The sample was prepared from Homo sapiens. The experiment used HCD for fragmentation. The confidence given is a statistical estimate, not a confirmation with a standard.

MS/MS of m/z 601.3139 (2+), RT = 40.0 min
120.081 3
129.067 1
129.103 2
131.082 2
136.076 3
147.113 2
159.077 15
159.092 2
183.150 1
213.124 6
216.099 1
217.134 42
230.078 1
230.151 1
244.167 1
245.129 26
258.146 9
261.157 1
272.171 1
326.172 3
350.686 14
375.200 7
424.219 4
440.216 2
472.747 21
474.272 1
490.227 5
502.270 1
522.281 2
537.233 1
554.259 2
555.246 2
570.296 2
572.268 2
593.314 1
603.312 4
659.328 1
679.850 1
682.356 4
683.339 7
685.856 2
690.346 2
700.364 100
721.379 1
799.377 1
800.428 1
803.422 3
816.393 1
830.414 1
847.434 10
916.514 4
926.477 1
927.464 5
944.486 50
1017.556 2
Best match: TGVPFPLDNNK
Reliability: 99%
Theoretical neutral mass: 1200.6139 Da
Error: -0.5 ppm
Source protein: Interleukin-17 receptor B (IL17RB, Q9NRM6)
Location: 274-284
Neutral mass: 1200.613 Da
Residues whose order the peaks leave open: T1-G2
Fragment annotation:
| m/z | ion |
|---|---|
| 147.113 | y1 |
| 261.157 | y2 |
| 375.200 | y3 |
| 490.227 | y4 |
| 603.312 | y5 |
| 700.364 | y6 |
| 350.686 | y6++ |
| 847.434 | y7 |
| 424.219 | y7++ |
| 944.486 | y8 |
| 472.747 | y8++ |
| 522.281 | y9++ |
| 159.077 | b2 |
| 258.146 | b3 |
| 502.270 | b5 |
| 129.103 | y1-H2O |
| 682.356 | y6-H2O |
| 683.339 | y6-NH3 |
| 830.414 | y7-NH3 |
| 926.477 | y8-H2O |
| 927.464 | y8-NH3 |
| 131.082 | a2 |
| 230.151 | a3 |
| 474.272 | a5 |
| 217.134 | int(PF-CO) |
| 230.078 | int(DN) |
| 245.129 | int(PF) |
| 326.172 | int(PLD) |
| 440.216 | int(PLDN) |
| 554.259 | int(PLDNN) |
| 570.296 | int(PFPLD) |
| 120.081 | Imm-F |